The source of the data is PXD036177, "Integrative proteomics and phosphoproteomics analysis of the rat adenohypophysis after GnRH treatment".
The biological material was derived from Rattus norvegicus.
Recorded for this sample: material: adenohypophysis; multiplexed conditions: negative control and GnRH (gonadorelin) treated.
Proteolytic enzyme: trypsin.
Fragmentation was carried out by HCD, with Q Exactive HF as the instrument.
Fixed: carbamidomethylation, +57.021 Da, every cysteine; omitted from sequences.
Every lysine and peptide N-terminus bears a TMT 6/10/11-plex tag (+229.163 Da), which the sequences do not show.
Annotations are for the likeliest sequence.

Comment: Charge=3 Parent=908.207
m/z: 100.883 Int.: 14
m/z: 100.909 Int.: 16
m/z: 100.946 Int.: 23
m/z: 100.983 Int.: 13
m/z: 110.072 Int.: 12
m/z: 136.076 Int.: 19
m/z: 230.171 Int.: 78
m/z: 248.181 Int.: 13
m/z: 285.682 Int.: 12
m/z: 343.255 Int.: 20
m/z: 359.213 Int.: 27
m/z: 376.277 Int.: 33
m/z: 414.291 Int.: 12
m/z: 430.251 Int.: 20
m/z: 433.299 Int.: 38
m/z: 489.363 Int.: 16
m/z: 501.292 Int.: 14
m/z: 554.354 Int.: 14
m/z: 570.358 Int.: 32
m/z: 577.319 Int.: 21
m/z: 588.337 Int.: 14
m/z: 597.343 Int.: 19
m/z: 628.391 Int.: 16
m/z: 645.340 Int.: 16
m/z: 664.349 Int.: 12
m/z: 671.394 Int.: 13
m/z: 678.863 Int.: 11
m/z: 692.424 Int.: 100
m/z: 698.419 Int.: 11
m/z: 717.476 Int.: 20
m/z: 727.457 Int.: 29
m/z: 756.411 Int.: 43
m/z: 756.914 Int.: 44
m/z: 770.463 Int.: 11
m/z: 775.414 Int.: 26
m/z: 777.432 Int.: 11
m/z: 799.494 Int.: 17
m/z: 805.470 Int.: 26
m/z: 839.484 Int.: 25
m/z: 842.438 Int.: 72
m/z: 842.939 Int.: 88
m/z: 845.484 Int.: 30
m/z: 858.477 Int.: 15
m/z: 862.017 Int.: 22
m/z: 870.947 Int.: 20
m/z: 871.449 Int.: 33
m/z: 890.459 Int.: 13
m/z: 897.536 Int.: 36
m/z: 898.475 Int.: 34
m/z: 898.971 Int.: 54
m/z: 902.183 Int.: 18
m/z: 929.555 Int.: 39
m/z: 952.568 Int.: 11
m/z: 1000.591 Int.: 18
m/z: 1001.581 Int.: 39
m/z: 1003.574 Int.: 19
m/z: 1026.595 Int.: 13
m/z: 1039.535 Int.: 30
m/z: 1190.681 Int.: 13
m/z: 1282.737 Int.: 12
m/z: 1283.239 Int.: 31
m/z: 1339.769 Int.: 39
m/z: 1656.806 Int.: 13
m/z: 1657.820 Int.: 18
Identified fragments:
y1 +K	376.28
y2 +L	489.36
y4 +VE	717.48
y6 +PD	929.56
y7 +A	1000.59
y10 +PEI	1339.77
y18++	1190.68
b1 +L	343.26
b2 +A	414.29
b4 +QE	671.39
b5 +V	770.46
b8 +ANA	1026.60
b9++ +K	692.42
b11++ +PE	805.47
b12++ +I	862.02
b13++ +A	897.54
b15++ +PD	1003.57
cleaved tag	230.17
Likeliest peptide: LAQEVANAKPEIAPDVELK [confident, 99%]
Formula: C114[13C]12H211N26[15N]3O36; Calculated monoisotopic mass: 2721.5885 Da; Backbone bonds with an ion: 12 of 18; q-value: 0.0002; Organism: Rattus norvegicus; Residues the ladder does not order: Q3-E4, A6-A8, P10-E11, P14-D15, V16-E17
Probable second peptide in the scan: GPAVGIDLGTTYSCVGVFQHGK/3 at m/z 907.82, with y2 433.30, b4 554.35, y3 570.36, y4 698.42, b7 839.48, y5 845.48, b8 952.57, y7 1001.58